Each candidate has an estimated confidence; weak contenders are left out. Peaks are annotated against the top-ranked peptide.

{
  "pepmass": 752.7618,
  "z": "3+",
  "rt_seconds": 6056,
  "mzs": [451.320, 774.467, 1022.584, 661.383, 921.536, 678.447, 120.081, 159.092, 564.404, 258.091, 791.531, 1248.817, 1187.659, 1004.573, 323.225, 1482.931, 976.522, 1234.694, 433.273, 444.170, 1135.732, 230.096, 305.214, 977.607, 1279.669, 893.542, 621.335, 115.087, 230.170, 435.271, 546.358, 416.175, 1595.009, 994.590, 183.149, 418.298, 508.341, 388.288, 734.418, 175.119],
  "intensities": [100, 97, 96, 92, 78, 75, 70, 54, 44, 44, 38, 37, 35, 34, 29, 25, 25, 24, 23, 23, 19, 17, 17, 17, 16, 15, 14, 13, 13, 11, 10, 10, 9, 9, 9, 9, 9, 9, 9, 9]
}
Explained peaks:
mz,ion
451.320,y1 +K[+304.2071]
564.404,y2 +L
678.447,y3 +N
791.531,y4 +L
977.607,y5 +W
1234.694,y7 +PC[+57.0215]
433.273,b1 +[+304.2071]-Q
546.358,b2 +L
661.383,b3 +D
774.467,b4 +L
921.536,b5 +F
1022.584,b6 +T
1279.669,b8 +PC[+57.0215]
1004.573,b6-H2O
893.542,a5
994.590,a6
230.096,internal PC[+57.0215]-CO
258.091,internal PC[+57.0215]
444.170,internal PC[+57.0215]W
120.081,F immonium
159.092,W immonium
305.214,cleaved tag
Peptide: [+304.2071]-QLDLFTPC[+57.0215]WLNLK[+304.2071]
Posterior probability: 0.99
Chemical formula: C93[13C]14H168N20[15N]4O26S
Calculated mass: 2255.2633 Da
Error: +0.1 ppm
Share of listed intensity explained: 77%
Bond coverage: 11 of 12
Residues whose order the peaks leave open: P7-C8

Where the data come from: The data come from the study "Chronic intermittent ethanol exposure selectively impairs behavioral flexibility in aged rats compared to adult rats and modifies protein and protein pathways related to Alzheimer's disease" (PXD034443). Material from Rattus norvegicus was analysed. The sample: material: hippocampus; time: young adult (8 weeks old at start); tmt mix: ethanol gavage and water gavage rats; fraction: 21. The digesting enzyme was trypsin. The mass spectrometer was Q Exactive HF.